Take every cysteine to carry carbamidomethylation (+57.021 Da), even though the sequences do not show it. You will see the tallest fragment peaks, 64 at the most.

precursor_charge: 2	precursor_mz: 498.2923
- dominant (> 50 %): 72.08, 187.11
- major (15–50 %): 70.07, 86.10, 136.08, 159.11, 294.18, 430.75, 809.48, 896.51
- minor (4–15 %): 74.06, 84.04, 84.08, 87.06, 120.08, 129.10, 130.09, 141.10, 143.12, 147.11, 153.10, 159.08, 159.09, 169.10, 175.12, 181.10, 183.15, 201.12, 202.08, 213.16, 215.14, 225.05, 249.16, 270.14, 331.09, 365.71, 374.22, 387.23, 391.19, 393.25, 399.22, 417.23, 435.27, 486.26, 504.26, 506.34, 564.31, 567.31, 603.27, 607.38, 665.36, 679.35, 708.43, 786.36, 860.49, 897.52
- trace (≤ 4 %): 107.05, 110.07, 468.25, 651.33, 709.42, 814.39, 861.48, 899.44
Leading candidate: VSTTTLVFK
Assignment confidence: secure, 99%
Mods: none
Elemental formula: C46H78N10O14
Calculated monoisotopic mass: 994.5699 Da
Mass error: +0.2 ppm
Explained intensity: 59%
Bonds covered: 8 of 8
Taxon: Psylliodes chrysocephalus
Stretches of unproven order: none
Fragment matches: [(72.08, "immonium V"), (74.06, "immonium T"), (84.08, "immonium K-17"), (86.10, "immonium L/I"), (120.08, "immonium F"), (129.10, "y1-18"), (130.09, "y1-17"), (147.11, "y1"), (159.11, "a2"), (169.10, "b2-18"), (187.11, "b2"), (213.16, "internal LV"), (215.14, "internal TL"), (270.14, "b3-18"), (294.18, "y2"), (393.25, "y3"), (417.23, "internal TTTL"), (506.34, "y4"), (607.38, "y5"), (708.43, "y6"), (809.48, "y7"), (896.51, "y8")]

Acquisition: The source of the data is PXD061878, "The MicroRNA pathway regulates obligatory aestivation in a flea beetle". Origin (species): Psylliodes chrysocephalus. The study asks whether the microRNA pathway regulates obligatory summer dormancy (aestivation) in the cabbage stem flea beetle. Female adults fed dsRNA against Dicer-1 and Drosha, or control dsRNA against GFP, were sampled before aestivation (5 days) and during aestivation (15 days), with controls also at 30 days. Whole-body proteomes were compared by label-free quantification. Sample conditions: material: whole body, adult females (pool of 4). Protein cleavage by trypsin. For these measurements the instrument was Q Exactive and fragmentation was done by HCD.